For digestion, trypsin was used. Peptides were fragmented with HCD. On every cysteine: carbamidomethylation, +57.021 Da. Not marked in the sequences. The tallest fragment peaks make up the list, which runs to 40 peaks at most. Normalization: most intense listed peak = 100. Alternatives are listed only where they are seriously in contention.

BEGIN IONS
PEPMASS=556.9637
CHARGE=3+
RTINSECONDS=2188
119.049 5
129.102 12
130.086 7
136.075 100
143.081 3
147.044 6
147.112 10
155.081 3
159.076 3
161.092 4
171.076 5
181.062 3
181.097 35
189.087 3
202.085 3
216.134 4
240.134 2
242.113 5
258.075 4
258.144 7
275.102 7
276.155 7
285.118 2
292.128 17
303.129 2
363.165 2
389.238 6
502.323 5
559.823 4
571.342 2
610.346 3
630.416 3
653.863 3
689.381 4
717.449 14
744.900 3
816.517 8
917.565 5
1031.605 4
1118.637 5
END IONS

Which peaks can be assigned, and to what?
  147.112 y1
  276.155 y2
  389.238 y3
  502.323 y4
  630.416 y5
  717.449 y6
  816.517 y7
  917.565 y8
  1031.605 y9
  1118.637 y10
  559.823 y10²⁺
  610.346 y11²⁺
  653.863 y12²⁺
  689.381 y13²⁺
  292.128 b2
  363.165 b3
  129.102 y1-H2O
  130.086 y1-NH3
  258.144 y2-H2O
  744.900 y14-NH3²⁺
  275.102 b2-NH3
  159.076 internal-AS
  161.092 internal-ST-CO
  171.076 internal-ST-H2O
  189.087 internal-ST
  216.134 internal-SK
  285.118 internal-TSN-H2O
  303.129 internal-TSN
  136.075 imm. Y

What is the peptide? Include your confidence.
YQASTSNTVSKLLEK [99%]

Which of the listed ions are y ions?
y1, y2, y3, y4, y5, y6, y7, y8, y9, y10, y11, y12 and y13.

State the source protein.
Caveolae-associated protein 2 (CAVIN2, O95810), residues 103 to 117.

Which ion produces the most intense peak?
The ion imm. Y gives the peak at m/z 136.075; it corresponds to the immonium ion of tyrosine.